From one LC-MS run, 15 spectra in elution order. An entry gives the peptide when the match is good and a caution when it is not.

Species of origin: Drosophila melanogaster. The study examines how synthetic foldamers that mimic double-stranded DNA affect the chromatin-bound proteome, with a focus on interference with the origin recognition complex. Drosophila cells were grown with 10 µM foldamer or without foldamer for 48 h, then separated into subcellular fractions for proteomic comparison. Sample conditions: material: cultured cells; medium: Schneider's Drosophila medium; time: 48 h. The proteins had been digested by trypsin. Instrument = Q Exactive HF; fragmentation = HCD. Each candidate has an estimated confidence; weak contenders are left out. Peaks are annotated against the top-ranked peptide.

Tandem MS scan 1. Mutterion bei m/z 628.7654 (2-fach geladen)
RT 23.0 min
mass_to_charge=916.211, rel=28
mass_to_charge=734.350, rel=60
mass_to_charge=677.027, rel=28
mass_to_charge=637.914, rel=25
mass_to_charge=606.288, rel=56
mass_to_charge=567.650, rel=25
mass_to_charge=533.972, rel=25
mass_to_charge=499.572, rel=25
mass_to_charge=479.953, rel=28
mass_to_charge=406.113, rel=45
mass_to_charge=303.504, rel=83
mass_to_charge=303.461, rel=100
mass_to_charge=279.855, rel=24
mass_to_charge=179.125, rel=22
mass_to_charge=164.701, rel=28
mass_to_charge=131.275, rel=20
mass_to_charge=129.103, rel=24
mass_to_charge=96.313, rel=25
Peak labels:
ion	m/z
y(6)	606.29
y(7)	734.35
b(3)-H2O	406.11
Call: EM[Oxidation]M[Oxidation]VQASDTGR [0.60]

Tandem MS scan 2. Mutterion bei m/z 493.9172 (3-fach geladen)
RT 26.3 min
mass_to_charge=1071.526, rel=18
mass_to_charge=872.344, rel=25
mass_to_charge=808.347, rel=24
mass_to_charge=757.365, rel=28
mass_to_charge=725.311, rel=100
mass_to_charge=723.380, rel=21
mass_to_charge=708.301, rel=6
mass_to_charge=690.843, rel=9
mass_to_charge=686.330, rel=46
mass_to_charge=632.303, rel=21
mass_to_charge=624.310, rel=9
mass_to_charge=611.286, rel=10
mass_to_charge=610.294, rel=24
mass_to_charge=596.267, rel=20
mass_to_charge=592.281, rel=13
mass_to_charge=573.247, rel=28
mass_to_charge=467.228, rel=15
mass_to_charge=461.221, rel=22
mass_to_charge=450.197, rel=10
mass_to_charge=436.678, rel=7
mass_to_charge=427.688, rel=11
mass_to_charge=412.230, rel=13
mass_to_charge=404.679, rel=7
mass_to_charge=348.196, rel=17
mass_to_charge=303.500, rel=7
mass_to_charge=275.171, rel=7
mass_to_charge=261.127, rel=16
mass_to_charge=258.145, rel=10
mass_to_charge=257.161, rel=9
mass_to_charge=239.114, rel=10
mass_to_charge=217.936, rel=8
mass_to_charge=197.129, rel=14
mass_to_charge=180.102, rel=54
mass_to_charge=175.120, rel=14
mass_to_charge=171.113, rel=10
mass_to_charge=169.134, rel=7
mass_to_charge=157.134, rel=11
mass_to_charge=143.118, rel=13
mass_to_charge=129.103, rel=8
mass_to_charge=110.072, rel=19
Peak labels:
ion	m/z
y(2)	275.17
y(3)	412.23
y(4)	573.25
y(5)	686.33
y(6)	757.37
y(9)	1071.53
y(12)++	690.84
b(2)	171.11
b(6)	610.29
b(7)	723.38
y(1)-H2O	129.10
y(2)-H2O	257.16
y(2)-NH3	258.15
b(6)-H2O	592.28
a(2)	143.12
immonium H	110.07
Call: VATHSNIALC[+58.0055]HQK [0.90]
Likely interfering peptide: LM[Oxidation]EEYER (2+, m/z 493.22): y(1) 175.12, b(2) 261.13, y(3) 467.23, y(4) 596.27, y(5) 725.31, y(6) 872.34

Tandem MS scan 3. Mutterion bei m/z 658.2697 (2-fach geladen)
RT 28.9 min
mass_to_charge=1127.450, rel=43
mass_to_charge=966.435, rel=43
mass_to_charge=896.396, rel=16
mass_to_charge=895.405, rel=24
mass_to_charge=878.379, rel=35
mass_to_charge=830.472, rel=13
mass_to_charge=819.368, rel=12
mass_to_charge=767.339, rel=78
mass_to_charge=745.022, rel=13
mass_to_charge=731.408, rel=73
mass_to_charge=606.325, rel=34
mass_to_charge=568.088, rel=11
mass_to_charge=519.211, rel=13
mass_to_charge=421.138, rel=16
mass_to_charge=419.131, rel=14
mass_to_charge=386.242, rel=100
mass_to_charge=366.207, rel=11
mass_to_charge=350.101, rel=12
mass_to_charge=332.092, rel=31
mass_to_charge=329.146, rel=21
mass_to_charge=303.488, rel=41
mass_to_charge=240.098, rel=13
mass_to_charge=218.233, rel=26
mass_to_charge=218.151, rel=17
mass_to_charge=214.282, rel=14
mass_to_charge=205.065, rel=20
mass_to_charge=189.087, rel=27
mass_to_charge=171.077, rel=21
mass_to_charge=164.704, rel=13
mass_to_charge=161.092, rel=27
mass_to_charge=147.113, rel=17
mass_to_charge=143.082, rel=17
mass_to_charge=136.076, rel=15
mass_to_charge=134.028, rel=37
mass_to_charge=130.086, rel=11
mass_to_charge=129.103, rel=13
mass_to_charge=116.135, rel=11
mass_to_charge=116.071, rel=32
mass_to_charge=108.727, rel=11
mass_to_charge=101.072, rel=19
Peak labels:
ion	m/z
y(1)	147.11
y(2)	218.15
y(4)	386.24
y(6)	606.33
y(7)	767.34
y(8)	895.41
y(9)	966.44
y(10)	1127.45
b(2)	189.09
b(3)	350.10
b(4)	421.14
y(1)-H2O	129.10
y(1)-NH3	130.09
y(8)-NH3	878.38
b(2)-H2O	171.08
b(3)-H2O	332.09
a(2)	161.09
int AA	143.08
immonium Q	101.07
immonium Y	136.08
Call: STC[+58.0055]AQC[+58.0055]GYPAAK [0.90]

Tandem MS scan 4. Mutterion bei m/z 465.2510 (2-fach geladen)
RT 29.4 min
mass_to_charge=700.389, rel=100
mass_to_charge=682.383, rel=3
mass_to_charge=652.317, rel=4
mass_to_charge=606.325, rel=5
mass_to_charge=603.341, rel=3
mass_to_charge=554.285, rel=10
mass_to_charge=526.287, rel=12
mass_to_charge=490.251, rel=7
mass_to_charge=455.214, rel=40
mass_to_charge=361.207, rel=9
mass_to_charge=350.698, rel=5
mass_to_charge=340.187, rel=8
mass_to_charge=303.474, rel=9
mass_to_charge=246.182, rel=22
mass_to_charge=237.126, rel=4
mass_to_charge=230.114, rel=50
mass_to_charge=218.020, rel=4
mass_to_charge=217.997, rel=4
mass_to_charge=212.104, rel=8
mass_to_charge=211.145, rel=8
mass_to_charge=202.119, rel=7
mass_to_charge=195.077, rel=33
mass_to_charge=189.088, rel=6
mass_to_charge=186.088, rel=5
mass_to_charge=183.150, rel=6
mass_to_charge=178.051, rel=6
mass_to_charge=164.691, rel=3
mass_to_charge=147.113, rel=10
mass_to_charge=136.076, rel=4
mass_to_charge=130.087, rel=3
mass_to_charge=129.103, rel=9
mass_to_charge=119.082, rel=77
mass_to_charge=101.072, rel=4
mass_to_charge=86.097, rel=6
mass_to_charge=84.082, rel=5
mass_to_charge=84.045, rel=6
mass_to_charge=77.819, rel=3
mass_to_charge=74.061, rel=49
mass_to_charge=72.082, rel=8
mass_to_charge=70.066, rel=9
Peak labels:
ion	m/z
y(1)	147.11
y(2)	246.18
y(3)	361.21
y(4)	490.25
y(5)	603.34
y(6)	700.39
y(6)++	350.70
b(2)	230.11
y(1)-H2O	129.10
y(1)-NH3	130.09
y(6)-H2O	682.38
b(2)-H2O	212.10
a(1)	74.06
a(2)	202.12
int PL-CO	183.15
int PL	211.15
int PLE	340.19
int PLED	455.21
int PLEDV	554.29
immonium P	70.07
immonium V	72.08
immonium E-H2O	84.05
immonium K-NH3	84.08
immonium L/I	86.10
immonium Q	101.07
Call: TQPLEDVK [0.99]

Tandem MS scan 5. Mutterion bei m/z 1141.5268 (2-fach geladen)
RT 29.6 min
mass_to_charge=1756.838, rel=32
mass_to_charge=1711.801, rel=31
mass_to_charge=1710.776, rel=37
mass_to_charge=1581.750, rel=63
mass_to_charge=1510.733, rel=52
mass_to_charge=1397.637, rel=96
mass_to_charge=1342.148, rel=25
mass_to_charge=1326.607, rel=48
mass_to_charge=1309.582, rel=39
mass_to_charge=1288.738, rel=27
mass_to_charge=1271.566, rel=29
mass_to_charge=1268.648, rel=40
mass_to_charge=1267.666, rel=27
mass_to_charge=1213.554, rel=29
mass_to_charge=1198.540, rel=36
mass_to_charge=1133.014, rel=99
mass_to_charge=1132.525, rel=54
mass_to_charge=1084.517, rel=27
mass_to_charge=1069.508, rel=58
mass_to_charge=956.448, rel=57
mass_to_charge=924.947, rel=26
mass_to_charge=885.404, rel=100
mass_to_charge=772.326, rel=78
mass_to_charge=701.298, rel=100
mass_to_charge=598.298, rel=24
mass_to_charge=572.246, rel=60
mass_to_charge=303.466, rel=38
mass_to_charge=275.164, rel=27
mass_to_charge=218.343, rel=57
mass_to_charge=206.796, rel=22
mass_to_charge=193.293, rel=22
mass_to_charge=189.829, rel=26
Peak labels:
ion	m/z
y(5)	598.30
y(10)	1069.51
y(11)	1198.54
y(12)	1326.61
y(13)	1397.64
y(14)	1510.73
y(15)	1581.75
y(16)	1710.78
b(5)	572.25
b(6)	701.30
b(7)	772.33
b(8)	885.40
b(9)	956.45
b(10)	1084.52
b(11)	1213.55
y(12)-NH3	1309.58
parent-H2O++	1132.53
parent-NH3++	1133.01
Call: FTADHEALAQEGQTNAANHEK [0.90]

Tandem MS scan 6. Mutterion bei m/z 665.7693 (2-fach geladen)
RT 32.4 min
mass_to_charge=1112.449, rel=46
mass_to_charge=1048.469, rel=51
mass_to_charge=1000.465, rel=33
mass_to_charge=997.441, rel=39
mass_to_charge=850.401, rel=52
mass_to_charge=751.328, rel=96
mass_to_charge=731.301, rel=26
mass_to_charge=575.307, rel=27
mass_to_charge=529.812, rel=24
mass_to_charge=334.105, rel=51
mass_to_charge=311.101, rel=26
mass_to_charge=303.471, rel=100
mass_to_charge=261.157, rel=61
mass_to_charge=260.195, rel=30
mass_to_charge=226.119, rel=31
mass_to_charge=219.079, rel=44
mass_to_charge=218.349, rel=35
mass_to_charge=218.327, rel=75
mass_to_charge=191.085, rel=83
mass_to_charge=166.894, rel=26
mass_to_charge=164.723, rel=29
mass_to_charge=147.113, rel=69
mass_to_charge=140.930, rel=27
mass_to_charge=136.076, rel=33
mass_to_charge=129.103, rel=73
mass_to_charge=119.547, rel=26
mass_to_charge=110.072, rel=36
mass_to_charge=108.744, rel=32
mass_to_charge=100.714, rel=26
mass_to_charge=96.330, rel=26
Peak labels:
ion	m/z
y(1)	147.11
y(2)	261.16
y(6)	751.33
y(7)	850.40
y(8)	997.44
y(9)	1112.45
b(2)	219.08
b(3)	334.11
y(1)-H2O	129.10
a(2)	191.09
Call: M[+15.9949]ADM[+15.9949]VC[+58.0055]SLENK [0.90]

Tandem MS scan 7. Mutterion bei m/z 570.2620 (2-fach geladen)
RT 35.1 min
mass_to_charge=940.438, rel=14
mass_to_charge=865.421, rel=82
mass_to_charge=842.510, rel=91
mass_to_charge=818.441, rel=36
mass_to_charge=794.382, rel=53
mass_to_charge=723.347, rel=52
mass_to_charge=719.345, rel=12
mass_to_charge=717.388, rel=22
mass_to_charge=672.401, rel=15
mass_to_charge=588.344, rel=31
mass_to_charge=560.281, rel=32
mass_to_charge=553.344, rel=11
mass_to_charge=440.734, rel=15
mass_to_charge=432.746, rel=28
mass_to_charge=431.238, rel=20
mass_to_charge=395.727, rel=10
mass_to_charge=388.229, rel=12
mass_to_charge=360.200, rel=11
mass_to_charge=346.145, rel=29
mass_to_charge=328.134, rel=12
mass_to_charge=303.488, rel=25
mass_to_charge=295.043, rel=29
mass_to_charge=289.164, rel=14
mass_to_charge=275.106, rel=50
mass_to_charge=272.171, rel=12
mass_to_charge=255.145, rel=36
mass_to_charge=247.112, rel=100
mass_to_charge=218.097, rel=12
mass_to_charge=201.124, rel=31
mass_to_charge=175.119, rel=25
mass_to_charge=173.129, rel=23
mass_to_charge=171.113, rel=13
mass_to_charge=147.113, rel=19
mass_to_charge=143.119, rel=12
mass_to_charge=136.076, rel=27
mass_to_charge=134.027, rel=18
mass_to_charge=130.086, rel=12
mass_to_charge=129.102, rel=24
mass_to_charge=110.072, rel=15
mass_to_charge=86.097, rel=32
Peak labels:
ion	m/z
y(1)	175.12
y(2)	289.16
y(3)	360.20
y(4)	431.24
y(5)	560.28
y(6)	723.35
y(7)	794.38
y(8)	865.42
b(2)	275.11
b(3)	346.15
b(3)-H2O	328.13
a(1)	134.03
a(2)	247.11
immonium L/I	86.10
immonium Y	136.08
Call: C[+58.0055]LAAYEAANR [0.90]

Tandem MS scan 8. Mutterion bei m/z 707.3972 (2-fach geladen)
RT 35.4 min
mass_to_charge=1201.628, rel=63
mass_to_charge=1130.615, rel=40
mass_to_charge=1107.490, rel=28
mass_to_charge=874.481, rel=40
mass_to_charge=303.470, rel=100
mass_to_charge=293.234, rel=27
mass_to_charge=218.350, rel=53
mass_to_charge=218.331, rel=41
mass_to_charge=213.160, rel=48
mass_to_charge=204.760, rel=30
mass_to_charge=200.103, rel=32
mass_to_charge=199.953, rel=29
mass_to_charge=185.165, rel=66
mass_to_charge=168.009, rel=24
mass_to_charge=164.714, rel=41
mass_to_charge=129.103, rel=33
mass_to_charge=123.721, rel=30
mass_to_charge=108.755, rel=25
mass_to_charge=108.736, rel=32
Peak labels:
ion	m/z
y(7)	874.48
y(9)	1130.62
y(10)	1201.63
b(2)	213.16
y(1)-H2O	129.10
a(2)	185.17
Call: VIAQQLVQSHYK [0.90]

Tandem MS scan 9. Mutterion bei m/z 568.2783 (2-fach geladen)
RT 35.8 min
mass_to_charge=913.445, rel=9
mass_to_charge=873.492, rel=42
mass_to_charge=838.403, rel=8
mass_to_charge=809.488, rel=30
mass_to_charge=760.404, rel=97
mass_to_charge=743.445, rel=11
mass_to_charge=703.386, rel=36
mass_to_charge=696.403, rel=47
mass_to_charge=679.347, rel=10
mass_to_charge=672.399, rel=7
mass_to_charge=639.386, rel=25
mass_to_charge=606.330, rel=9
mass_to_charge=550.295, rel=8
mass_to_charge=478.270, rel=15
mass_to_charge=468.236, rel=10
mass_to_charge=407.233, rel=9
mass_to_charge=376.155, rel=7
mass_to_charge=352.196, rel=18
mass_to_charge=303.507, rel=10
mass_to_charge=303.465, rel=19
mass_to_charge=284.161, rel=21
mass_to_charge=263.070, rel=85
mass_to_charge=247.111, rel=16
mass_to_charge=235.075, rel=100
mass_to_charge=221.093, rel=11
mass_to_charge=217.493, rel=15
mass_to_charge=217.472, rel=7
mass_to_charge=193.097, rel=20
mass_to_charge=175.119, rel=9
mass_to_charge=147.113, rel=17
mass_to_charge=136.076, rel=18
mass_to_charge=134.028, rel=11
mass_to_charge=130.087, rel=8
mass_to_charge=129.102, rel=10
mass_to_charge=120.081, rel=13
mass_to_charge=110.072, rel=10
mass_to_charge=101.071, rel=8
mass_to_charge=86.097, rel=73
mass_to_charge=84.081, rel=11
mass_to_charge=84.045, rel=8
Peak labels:
ion	m/z
y(1)	147.11
y(3)	407.23
y(4)	478.27
y(5)	606.33
y(6)	703.39
y(6)++	352.20
y(7)	760.40
y(8)	873.49
b(2)	263.07
b(3)	376.16
y(1)-H2O	129.10
y(1)-NH3	130.09
y(6)-CH4SO	639.39
y(7)-CH4SO	696.40
y(8)-CH4SO	809.49
a(2)	235.08
immonium Q-NH3	84.05
immonium K-NH3	84.08
immonium L/I	86.10
immonium Q	101.07
Call: TC[+58.0055]LGPQAM[+15.9949]LK [0.90]

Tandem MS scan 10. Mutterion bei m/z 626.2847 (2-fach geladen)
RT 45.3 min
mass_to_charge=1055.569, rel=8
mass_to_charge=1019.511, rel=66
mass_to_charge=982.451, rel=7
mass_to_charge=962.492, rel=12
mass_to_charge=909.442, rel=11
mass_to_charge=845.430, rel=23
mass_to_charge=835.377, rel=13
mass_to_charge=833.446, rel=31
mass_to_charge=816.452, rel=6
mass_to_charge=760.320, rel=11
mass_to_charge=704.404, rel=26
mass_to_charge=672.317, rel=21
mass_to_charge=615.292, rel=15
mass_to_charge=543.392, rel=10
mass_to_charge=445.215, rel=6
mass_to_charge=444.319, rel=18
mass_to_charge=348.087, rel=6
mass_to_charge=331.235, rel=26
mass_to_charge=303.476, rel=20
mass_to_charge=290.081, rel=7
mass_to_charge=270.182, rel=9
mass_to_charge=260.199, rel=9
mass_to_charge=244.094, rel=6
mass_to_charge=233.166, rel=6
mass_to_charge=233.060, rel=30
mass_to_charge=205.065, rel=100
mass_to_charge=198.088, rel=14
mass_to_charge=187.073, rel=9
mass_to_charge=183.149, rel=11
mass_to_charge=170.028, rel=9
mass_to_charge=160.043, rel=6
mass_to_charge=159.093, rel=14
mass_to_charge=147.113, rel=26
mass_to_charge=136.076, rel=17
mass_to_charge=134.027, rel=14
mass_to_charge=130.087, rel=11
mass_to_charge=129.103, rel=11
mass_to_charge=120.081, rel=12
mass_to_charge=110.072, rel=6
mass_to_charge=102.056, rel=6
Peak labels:
ion	m/z
y(1)	147.11
y(2)	260.20
y(3)	331.24
y(4)	444.32
y(5)	543.39
y(6)	704.40
y(7)	833.45
y(8)	962.49
y(9)	1019.51
b(2)	233.06
b(3)	290.08
y(1)-H2O	129.10
y(1)-NH3	130.09
a(2)	205.07
int GE	187.07
int C[+58.0055]GE	348.09
int C[+58.0055]VIA	445.22
immonium E	102.06
Call: AC[+58.0055]GEEC[+58.0055]VIAIK [0.90]

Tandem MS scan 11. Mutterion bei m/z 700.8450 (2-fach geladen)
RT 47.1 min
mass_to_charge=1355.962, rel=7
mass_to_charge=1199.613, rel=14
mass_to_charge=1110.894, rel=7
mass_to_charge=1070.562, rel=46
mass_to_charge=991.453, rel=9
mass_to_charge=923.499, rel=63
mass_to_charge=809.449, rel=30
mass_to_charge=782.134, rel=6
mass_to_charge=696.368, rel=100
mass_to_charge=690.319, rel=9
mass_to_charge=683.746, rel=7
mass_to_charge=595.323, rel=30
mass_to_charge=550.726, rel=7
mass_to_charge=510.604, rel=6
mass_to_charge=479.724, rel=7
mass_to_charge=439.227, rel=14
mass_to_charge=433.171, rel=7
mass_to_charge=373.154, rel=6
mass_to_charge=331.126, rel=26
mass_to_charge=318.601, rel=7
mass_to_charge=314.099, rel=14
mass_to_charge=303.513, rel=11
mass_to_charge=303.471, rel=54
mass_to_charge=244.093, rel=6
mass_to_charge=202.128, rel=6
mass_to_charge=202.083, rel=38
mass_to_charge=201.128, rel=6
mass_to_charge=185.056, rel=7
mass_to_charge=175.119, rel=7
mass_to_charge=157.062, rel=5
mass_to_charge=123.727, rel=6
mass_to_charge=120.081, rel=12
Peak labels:
ion	m/z
y(1)	175.12
y(3)	439.23
y(5)	595.32
y(6)	696.37
y(7)	809.45
y(8)	923.50
y(9)	1070.56
y(10)	1199.61
b(2)	202.08
b(3)	331.13
b(2)-NH3	185.06
b(3)-NH3	314.10
int NE	244.09
immonium F	120.08
Call: SNEFNITGVTYR [0.99]

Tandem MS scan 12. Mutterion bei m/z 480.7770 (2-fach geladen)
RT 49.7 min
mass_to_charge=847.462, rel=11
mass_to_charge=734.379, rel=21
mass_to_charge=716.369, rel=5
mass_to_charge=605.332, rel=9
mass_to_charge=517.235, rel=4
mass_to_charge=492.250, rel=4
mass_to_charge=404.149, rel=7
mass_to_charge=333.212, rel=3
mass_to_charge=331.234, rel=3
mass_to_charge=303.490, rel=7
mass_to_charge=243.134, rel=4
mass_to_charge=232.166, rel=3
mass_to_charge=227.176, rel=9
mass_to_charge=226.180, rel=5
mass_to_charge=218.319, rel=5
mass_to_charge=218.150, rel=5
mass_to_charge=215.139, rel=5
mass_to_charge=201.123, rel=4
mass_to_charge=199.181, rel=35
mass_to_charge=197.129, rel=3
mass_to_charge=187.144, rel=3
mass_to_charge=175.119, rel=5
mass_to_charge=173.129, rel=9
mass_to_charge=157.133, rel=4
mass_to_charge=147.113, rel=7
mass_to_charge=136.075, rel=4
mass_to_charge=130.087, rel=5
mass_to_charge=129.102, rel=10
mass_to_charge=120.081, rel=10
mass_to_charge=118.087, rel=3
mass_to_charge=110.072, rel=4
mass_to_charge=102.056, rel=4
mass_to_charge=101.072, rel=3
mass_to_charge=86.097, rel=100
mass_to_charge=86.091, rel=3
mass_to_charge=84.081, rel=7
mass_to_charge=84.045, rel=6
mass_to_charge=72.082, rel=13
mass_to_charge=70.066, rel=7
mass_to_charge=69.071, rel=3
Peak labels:
ion	m/z
y(1)	147.11
y(2)	218.15
y(3)	331.23
y(4)	492.25
y(5)	605.33
y(6)	734.38
y(7)	847.46
b(2)	227.18
y(1)-H2O	129.10
y(1)-NH3	130.09
y(2)-NH3	201.12
y(6)-H2O	716.37
a(2)	199.18
int LE-CO	215.14
int LE	243.13
int ELC[+58.0055]	404.15
int LELC[+58.0055]	517.24
immonium E-H2O	84.05
immonium K-NH3	84.08
immonium L/I	86.10
immonium E	102.06
Call: ILELC[+58.0055]IAK [0.90]

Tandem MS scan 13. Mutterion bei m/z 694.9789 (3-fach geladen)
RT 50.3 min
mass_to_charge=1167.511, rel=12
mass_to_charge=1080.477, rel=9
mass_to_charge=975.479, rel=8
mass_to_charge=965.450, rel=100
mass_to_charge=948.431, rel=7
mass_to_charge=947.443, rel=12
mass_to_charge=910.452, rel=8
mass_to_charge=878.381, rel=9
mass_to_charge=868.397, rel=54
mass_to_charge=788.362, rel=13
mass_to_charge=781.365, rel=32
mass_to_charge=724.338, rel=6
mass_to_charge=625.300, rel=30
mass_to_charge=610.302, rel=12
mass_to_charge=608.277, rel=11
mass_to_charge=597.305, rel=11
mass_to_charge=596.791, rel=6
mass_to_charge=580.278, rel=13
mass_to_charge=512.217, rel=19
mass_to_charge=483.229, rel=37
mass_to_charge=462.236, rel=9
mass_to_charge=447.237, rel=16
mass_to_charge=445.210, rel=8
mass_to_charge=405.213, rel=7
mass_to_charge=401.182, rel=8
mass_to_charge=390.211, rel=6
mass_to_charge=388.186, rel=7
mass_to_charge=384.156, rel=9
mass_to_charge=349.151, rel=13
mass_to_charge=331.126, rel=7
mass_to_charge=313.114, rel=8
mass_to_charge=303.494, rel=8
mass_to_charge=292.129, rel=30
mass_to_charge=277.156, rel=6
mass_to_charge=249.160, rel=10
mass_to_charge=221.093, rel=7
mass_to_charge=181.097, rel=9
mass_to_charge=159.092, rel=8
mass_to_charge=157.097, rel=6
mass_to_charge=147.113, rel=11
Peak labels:
ion	m/z
y(1)	147.11
y(3)	390.21
y(4)	447.24
y(5)	610.30
y(6)	724.34
y(7)	781.37
y(8)	868.40
y(9)	965.45
y(9)++	483.23
y(10)	1080.48
y(11)	1167.51
b(2)	221.09
b(3)	384.16
b(4)	512.22
b(5)	625.30
b(6)	788.36
y(9)-H2O	947.44
y(9)-NH3	948.43
b(5)-NH3	608.28
a(5)	597.31
int LY-CO	249.16
int LY	277.16
int YQ	292.13
int QSD-H2O	313.11
int QSD	331.13
int GYQ	349.15
int YQL	405.21
int GYQL	462.24
immonium W	159.09
Call: YGYQLYQSDPSGNYGGWK [0.99]

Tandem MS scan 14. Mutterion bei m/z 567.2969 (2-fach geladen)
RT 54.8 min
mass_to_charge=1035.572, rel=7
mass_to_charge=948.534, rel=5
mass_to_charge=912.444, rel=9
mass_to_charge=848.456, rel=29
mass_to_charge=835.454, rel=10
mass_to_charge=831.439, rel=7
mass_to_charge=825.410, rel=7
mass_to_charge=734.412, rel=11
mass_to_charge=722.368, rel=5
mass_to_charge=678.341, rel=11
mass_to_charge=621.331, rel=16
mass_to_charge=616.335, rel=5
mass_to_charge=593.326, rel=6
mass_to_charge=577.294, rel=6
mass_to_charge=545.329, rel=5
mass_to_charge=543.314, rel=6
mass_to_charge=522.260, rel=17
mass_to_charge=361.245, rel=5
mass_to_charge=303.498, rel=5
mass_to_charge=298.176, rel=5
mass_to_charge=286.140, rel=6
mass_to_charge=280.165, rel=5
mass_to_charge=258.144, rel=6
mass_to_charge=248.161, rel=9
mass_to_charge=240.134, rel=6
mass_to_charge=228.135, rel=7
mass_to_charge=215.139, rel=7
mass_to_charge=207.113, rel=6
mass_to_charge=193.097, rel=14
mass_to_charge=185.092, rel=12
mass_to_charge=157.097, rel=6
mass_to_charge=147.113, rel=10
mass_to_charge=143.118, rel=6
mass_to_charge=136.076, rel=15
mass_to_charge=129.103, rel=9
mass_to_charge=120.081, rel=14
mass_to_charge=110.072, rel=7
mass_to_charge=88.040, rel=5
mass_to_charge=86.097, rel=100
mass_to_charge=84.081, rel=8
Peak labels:
ion	m/z
y(1)	147.11
y(2)	248.16
y(3)	361.25
y(4)	522.26
y(5)	621.33
y(6)	734.41
y(7)	848.46
b(3)	286.14
y(1)-H2O	129.10
a(1)	88.04
a(3)	258.14
int LT	215.14
int IN	228.14
immonium K-NH3	84.08
immonium L/I	86.10
Call: DGINLVC[+58.0055]LTK [0.90]

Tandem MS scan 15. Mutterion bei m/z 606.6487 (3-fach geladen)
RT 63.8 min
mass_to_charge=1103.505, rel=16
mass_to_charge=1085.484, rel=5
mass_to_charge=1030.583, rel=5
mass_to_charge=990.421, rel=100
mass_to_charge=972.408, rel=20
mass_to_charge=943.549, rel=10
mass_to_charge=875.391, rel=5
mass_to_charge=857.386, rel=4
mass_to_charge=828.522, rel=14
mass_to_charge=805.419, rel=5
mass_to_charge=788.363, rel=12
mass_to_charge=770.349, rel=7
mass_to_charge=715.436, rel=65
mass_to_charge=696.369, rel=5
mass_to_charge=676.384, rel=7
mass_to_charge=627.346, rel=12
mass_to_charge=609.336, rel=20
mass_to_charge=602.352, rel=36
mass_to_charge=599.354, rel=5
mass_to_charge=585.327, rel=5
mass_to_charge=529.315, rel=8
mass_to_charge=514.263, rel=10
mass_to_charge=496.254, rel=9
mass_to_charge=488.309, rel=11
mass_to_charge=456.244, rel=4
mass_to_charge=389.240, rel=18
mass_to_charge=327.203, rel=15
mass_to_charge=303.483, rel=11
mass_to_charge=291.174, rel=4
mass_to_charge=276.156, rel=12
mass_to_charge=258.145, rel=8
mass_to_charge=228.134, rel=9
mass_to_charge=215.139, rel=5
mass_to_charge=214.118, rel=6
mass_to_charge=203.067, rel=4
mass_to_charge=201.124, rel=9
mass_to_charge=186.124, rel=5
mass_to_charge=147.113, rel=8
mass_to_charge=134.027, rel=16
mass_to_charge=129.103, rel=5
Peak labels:
ion	m/z
y(1)	147.11
y(2)	276.16
y(3)	389.24
y(4)	488.31
y(5)	602.35
y(6)	715.44
y(7)	828.52
y(8)	943.55
y(9)	1030.58
b(4)	514.26
b(5)	627.35
b(6)	788.36
b(7)	875.39
b(8)	990.42
b(9)	1103.51
y(1)-H2O	129.10
y(2)-H2O	258.15
y(5)-NH3	585.33
b(4)-H2O	496.25
b(5)-H2O	609.34
b(6)-H2O	770.35
b(7)-H2O	857.39
b(8)-H2O	972.41
a(2)	215.14
a(5)	599.35
int NV-CO	186.12
int SD	203.07
int NV	214.12
int LN	228.13
int LNV	327.20
int DILN	456.24
Call: ELRDIC[+58.0055]SDILNVLEK [0.90]